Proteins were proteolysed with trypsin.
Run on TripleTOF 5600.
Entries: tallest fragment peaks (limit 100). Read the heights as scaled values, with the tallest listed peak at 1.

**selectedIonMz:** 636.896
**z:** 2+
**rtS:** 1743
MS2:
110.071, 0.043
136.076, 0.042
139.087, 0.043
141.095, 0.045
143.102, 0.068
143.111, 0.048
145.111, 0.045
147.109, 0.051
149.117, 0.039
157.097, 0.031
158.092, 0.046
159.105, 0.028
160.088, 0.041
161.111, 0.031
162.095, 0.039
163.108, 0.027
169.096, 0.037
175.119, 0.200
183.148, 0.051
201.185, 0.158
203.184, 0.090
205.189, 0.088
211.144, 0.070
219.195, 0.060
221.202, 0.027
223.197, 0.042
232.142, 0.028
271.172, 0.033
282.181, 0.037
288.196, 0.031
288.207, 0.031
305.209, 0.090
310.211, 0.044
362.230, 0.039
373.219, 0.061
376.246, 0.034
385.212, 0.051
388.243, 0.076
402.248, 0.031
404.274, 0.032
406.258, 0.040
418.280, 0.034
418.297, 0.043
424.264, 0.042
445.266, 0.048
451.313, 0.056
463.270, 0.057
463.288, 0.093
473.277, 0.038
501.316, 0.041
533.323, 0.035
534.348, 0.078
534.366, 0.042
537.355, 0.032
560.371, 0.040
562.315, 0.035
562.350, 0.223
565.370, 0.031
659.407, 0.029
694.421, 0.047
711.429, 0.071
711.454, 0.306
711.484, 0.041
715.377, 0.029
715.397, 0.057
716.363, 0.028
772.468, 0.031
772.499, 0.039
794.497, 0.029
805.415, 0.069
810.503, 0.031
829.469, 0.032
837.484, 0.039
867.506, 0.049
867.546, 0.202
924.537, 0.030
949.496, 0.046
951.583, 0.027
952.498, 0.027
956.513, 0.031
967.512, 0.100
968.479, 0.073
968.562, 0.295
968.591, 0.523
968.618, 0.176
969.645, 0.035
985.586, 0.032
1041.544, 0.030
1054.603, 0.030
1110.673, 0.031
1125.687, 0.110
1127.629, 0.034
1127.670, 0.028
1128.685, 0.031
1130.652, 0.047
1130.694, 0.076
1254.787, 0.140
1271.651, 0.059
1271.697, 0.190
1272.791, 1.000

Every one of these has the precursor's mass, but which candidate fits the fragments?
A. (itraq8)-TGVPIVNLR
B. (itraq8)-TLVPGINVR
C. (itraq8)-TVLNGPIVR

Chosen: A ((itraq8)-TGVPIVNLR).

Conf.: 99%
Interpreted peaks: {"y(1)-NH3": 158.092, "y(1)": 175.119, "y(2)-NH3": 271.172, "y(2)": 288.207, "y(3)-NH3": 385.212, "y(3)": 402.248, "b(1)": 406.258, "b(2)-H2O": 445.266, "b(2)": 463.288, "y(4)": 501.316, "a(3)": 534.348, "b(3)": 562.350, "b(4)": 659.407, "y(6)-NH3": 694.421, "y(6)": 711.454, "b(5)": 772.499, "y(8)": 867.546, "b(7)-NH3": 968.562, "b(7)": 985.586, "parent": 1272.791}